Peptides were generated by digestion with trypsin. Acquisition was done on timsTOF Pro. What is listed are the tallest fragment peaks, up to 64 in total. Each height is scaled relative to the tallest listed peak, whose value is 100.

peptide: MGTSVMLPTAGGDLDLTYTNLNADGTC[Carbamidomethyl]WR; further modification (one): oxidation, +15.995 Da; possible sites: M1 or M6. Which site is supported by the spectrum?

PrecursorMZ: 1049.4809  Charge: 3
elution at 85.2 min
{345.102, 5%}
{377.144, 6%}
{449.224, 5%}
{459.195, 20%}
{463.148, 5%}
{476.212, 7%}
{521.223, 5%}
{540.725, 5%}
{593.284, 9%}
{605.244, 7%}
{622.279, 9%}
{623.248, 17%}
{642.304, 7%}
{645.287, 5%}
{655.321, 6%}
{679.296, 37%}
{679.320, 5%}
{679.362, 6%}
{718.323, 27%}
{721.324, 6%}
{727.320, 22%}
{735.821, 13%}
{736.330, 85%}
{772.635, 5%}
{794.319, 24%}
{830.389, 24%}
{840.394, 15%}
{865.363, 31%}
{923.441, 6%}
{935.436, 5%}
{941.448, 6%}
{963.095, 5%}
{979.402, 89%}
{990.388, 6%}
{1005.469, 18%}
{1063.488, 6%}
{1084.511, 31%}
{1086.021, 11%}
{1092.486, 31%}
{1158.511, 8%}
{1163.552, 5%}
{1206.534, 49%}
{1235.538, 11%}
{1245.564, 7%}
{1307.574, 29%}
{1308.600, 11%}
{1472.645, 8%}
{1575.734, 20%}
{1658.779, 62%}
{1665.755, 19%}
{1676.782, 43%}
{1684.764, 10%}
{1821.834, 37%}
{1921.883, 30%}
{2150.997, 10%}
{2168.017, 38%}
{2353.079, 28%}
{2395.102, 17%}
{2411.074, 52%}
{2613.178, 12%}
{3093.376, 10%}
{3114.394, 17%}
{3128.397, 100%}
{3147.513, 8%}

The observation of b4 at 377.144 and b5 at 476.212 is consistent with M6 and inconsistent with M1. Modified at M6: MGTSVM[Oxidation]LPTAGGDLDLTYTNLNADGTC[Carbamidomethyl]WR.

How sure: highly likely
Ions assigned: {"377.14": "b4", "476.21": "b5", "521.22": "y3", "605.24": "b6-H2O", "622.28": "y4", "623.25": "b6", "645.29": "y11-H2O^2+", "679.30": "y5", "718.32": "b7-H2O", "727.32": "y12-NH3^2+", "735.82": "y12^2+", "736.33": "b7", "794.32": "y6", "865.36": "y7", "979.40": "y8", "1005.47": "b10", "1092.49": "y9", "1206.53": "y10", "1307.57": "y11", "1575.73": "b16", "1658.78": "b17-H2O", "1676.78": "b17", "1684.76": "y14", "1821.83": "b18-H2O", "2151.00": "b21-NH3", "2168.02": "b21", "2353.08": "b23", "2411.07": "y22"}